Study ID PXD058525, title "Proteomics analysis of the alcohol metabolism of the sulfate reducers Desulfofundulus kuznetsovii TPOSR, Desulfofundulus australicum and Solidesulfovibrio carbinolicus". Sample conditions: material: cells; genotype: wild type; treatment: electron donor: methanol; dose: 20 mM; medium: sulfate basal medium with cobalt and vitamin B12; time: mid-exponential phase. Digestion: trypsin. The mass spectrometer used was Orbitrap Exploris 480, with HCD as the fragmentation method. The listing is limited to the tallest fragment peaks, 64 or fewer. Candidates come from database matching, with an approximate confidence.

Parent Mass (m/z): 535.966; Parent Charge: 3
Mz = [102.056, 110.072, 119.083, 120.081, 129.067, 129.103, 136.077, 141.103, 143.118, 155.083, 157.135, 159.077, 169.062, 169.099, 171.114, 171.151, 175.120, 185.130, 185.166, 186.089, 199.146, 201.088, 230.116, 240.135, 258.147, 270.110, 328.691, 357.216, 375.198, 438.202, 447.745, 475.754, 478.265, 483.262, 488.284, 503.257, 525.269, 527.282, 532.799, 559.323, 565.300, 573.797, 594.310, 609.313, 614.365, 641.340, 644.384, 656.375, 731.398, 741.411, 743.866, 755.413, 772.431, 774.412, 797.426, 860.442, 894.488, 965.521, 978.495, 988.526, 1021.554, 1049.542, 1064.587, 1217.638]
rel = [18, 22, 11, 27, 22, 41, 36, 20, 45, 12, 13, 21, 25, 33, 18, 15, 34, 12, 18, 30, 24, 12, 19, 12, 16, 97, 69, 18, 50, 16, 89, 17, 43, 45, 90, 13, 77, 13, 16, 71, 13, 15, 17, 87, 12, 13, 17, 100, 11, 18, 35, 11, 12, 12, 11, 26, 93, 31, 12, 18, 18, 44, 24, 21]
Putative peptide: GQSAVVVAPGVHELSR (fairly confident, 90%)
Modifications: none; Chemical formula: C69H116N22O22; Theoretical neutral mass: 1604.8635 Da; Explained intensity: 29%; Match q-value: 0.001; Source protein: Transcription-repair-coupling factor (mfd, A0A4P6HK71); Observed mass: 1604.876 Da; Stretches of unproven order: G1-Q2, S3-V6, G10-V11, H12-S15
Peak labels: 175.120 [y1], 641.340 [y5], 797.426 [y7], 894.488 [y8], 447.745 [y8++], 965.521 [y9], 483.262 [y9++], 1064.587 [y10], 532.799 [y10++], 186.089 [b2], 169.062 [b2-NH3], 525.269 [b6-NH3], 240.135 [SAV-H2O internal], 258.147 [SAV internal], 357.216 [SAVV internal], 102.056 [immonium E], 110.072 [immonium H]
Probably co-isolated: TQAHRPTWAPAPGDPALAER (4+, m/z 536.28): 230.116 [b2], 375.198 [y3], 488.284 [y4], 559.323 [y5], 594.310 [b5], 656.375 [y6], 978.495 [b8]